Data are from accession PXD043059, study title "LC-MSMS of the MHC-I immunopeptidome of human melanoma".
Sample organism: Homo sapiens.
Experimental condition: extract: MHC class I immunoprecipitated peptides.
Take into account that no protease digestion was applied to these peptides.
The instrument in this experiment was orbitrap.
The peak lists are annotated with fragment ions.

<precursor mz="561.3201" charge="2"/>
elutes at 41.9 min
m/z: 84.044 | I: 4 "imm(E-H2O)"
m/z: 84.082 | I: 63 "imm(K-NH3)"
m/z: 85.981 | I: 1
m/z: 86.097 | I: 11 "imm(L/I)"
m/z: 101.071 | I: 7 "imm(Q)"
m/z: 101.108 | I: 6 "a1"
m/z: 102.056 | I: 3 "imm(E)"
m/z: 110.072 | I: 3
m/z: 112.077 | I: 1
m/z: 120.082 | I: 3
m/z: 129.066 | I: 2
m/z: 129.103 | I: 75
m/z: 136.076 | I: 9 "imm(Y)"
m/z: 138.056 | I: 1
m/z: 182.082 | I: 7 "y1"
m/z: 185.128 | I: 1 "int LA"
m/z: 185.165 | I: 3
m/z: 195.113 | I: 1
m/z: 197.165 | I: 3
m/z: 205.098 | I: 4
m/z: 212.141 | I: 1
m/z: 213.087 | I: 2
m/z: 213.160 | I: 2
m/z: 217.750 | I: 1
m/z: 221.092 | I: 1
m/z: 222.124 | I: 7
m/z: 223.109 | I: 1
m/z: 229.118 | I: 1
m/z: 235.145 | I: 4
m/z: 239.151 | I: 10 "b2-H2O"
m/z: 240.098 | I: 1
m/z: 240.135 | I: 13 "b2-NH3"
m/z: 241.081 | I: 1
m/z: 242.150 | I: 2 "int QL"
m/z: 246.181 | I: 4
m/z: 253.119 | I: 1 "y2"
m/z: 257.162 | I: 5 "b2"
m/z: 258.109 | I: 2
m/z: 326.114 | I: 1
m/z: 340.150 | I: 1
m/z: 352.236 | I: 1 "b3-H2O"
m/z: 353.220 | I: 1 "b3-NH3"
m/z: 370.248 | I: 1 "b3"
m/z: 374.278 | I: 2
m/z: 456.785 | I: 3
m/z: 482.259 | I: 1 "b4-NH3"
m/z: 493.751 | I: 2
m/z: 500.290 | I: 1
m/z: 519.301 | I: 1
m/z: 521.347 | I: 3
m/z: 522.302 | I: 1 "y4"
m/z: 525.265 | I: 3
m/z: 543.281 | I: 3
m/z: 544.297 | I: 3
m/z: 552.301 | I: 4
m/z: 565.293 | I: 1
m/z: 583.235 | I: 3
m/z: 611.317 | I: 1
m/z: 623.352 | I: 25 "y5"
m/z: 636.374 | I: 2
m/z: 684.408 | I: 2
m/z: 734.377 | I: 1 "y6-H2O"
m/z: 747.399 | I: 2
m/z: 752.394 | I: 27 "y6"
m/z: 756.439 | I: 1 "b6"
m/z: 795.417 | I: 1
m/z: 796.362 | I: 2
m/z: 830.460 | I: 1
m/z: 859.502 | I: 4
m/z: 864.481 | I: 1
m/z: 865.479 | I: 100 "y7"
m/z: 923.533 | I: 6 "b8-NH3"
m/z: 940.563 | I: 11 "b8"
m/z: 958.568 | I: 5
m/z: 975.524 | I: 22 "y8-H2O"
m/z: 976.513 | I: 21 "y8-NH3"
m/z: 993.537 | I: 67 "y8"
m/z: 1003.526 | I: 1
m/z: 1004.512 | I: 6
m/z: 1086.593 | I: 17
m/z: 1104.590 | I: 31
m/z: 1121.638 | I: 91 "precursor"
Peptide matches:
* KQLETRLAY	99%
Modified residues: none | Theoretical neutral mass: 1120.6241 Da | Matched intensity: 69% | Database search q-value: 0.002 | Protein: Collagen alpha-1(XXII) chain (COL22A1, Q8NFW1) | Residues: 1474-1482 | Measured neutral mass: 1120.626 Da